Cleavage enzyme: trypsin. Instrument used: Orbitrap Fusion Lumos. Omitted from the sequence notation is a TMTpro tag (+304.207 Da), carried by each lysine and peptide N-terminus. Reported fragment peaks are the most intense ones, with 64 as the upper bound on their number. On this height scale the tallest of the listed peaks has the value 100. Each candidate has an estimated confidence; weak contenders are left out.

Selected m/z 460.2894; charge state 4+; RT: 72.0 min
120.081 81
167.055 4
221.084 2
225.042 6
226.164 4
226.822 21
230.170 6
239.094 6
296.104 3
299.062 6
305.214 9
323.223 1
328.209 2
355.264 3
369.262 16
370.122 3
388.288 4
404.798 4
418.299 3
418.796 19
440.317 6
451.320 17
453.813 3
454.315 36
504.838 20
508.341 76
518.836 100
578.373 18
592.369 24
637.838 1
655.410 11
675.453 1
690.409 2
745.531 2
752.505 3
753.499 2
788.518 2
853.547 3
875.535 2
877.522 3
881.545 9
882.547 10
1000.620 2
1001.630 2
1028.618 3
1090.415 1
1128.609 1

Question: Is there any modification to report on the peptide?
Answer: No reportable modification.

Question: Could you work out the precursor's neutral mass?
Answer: 1837.128 Da; that is (m/z − 1.00728) times 4.

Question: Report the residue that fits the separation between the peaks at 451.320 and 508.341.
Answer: A residue mass of 57.021, that of glycine (G), matches the observed gap of 57.021.

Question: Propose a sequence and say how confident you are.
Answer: {"KVAEFFGK": "99%"}

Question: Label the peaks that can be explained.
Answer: immonium F 120.081, y1 2+ 226.164, cleaved tag 305.214, y3 2+ 328.209, b1 2+ 369.262, b2 2+ 418.796, y1 451.320, b3 2+ 454.315, y2 508.341, b4 2+ 518.836, b5 2+ 592.369, y3 655.410

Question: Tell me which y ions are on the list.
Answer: y1, y2 and y3.